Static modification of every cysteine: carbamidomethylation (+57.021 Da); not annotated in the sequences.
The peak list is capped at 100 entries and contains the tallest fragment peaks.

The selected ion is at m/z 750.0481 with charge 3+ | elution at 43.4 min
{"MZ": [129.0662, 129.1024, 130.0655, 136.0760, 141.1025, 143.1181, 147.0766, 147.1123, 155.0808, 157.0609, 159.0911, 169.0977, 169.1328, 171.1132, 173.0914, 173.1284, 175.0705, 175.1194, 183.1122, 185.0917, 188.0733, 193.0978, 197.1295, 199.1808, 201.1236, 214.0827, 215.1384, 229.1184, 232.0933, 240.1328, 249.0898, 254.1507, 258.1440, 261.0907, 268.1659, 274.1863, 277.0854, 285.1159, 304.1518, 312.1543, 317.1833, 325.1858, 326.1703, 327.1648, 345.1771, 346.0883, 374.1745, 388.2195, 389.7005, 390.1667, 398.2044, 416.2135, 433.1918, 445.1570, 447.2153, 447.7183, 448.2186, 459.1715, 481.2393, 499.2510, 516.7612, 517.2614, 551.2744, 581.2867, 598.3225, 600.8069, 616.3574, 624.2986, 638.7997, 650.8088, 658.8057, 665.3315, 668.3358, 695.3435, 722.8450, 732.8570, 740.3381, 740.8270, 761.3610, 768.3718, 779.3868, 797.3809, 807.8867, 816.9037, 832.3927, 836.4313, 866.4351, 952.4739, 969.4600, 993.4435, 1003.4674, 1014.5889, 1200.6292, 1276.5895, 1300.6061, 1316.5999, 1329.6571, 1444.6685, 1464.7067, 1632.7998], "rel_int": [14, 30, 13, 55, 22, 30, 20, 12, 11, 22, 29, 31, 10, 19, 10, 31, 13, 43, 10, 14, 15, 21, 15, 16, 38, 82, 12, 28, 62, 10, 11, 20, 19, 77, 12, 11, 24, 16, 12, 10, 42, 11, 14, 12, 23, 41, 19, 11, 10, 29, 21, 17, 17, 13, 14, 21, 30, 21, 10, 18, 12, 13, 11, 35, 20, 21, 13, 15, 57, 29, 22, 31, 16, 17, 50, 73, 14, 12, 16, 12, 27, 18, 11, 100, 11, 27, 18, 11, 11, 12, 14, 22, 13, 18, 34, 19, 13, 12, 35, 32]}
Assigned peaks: 304.1518 [y3 +DLG], 433.1918 [y4 +E], 797.3809 [y8], 1464.7067 [y14], 732.8570 [y14++], 768.3718 [y15++ +A], 1632.7998 [y16 +P], 816.9037 [y16++], 866.4351 [y17++ +V], 952.4739 [y19++ +AT], 175.0705 [b2 +SS], 232.0933 [b3 +G], 345.1771 [b4 +L], 416.2135 [b5 +A], 517.2614 [b6 +T], 171.1132 [y2-H2O], 807.8867 [y16-H2O++], 157.0609 [b2-H2O], 214.0827 [b3-H2O], 327.1648 [b4-H2O], 398.2044 [b5-H2O], 499.2510 [b6-H2O], 598.3225 [b7-H2O], 147.0766 [a2], 317.1833 [a4], 388.2195 [a5], 240.1328 [internal SGL-H2O], 258.1440 [internal SGL], 268.1659 [internal VPA], 668.3358 [internal PGLERD]
Call: SSGLATVPAPGLERDHGAVEDLG, probability 99%
Calculated mass: 2247.1131 Da; Mass error: +4.1 ppm; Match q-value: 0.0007; From protein: Phakinin (BFSP2, Q13515); Organism: Homo sapiens; Cleavage: one end was not made by the enzyme; Order not fixed by the main ion series: P10-D15, H16-V19, D21-G23

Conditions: The sample was obtained from Homo sapiens. Experimental condition: material: lens fiber cells; extract: urea-insoluble fraction; lens region: cortex. The proteins had been digested by trypsin. Spectra from Q Exactive, fragmentation method HCD.